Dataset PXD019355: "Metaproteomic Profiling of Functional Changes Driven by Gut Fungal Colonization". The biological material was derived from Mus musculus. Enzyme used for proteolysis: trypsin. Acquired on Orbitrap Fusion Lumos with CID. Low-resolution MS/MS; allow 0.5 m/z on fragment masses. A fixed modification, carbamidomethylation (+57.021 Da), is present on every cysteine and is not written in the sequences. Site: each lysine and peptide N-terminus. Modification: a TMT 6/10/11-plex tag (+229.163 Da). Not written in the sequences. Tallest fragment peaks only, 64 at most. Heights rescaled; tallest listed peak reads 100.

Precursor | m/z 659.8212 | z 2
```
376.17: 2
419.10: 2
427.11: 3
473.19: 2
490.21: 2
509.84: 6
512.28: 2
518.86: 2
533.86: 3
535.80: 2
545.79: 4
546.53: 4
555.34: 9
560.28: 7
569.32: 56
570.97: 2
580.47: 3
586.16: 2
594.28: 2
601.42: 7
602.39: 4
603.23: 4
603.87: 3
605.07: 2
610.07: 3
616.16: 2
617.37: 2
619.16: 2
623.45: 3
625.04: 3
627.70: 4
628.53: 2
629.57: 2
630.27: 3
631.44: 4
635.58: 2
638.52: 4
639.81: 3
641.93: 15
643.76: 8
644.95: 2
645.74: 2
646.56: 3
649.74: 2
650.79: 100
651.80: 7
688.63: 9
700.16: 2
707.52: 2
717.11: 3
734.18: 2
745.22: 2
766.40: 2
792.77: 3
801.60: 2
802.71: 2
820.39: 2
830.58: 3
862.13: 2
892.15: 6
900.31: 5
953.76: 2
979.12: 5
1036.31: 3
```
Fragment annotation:
b3 +IEF	619.16
b4 +D	734.18
b6 +SA	892.15
b7 +S	979.12
b8 +G	1036.31
precursor-H2O++	650.79
Peptide matches:
  IEFDSASGTY: low